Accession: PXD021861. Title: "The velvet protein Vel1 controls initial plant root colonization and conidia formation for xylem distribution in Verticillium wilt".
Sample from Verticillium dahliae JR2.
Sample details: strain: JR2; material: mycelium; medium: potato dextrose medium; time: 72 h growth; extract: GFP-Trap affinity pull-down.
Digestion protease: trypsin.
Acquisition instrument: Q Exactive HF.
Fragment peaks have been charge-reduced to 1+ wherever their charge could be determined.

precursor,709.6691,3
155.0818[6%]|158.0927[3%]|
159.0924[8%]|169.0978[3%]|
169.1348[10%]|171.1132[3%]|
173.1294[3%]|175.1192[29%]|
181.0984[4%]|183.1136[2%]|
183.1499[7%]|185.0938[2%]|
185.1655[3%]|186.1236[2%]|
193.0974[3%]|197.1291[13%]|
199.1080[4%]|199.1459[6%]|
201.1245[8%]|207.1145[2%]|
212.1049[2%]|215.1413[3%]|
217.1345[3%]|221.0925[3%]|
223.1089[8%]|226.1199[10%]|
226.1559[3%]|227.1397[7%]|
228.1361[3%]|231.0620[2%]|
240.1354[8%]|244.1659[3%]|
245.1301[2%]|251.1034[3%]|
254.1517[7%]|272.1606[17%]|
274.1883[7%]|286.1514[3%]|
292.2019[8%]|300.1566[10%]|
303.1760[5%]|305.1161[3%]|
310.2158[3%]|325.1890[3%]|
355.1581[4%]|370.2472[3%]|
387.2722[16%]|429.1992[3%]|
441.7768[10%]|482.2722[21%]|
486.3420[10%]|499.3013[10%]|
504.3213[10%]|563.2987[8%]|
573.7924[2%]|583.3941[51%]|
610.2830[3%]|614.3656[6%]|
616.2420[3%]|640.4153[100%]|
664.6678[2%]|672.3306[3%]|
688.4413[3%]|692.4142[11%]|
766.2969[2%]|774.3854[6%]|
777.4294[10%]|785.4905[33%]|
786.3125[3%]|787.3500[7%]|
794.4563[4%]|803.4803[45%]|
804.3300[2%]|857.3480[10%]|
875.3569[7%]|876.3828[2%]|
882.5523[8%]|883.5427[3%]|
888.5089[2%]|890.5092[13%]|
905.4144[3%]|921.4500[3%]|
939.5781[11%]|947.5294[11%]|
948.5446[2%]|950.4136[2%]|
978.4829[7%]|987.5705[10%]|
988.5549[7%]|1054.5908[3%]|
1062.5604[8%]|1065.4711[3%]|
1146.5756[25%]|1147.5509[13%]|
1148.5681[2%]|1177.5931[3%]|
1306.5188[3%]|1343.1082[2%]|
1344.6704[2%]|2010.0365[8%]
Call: [Carbamidomethyl]-LEEKDDYDDGSYGPVLVR
Conf.: 0.90
Other candidates: -
Modified residues: carbamidomethylation on the N-terminus
Chemical formula: C92H139N23O35
Monoisotopic mass: 2125.9804 Da
Cleavages seen: 15 of 17
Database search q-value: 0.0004
Precursor neutral mass: 2125.985 Da
Order not fixed by the main ion series: K4-D6
Explained peaks: y1+ +R at 175.1192 | y2+ +V at 274.1883 | y3+ +L at 387.2722 | y4+ +V at 486.3420 | y5+ +P at 583.3941 | y5++ at 292.2019 | y6+ +G at 640.4153 | y7+ +Y at 803.4803 | y8+ +S at 890.5092 | y9+ +G at 947.5294 | y10+ +D at 1062.5604 | y11+ +D at 1177.5931 | b1+ +[Carbamidomethyl]-L at 171.1132 | b2+ +E at 300.1566 | b3+ +E at 429.1992 | b6+ +KDD at 787.3500 | b7+ +Y at 950.4136 | y1-NH3+ at 158.0927 | y3-NH3+ at 370.2472 | y16-H2O++ at 905.4144 | b11-H2O+ at 1306.5188 | a2+ at 272.1606 | internal GP at 155.0818 | internal PV-CO at 169.1348 | internal YG-CO at 193.0974 | internal PV at 197.1291 | internal YG at 221.0925 | internal SY-CO at 223.1089 | internal DD at 231.0620 | internal SY at 251.1034 | internal GPV at 254.1517 | internal PVL at 310.2158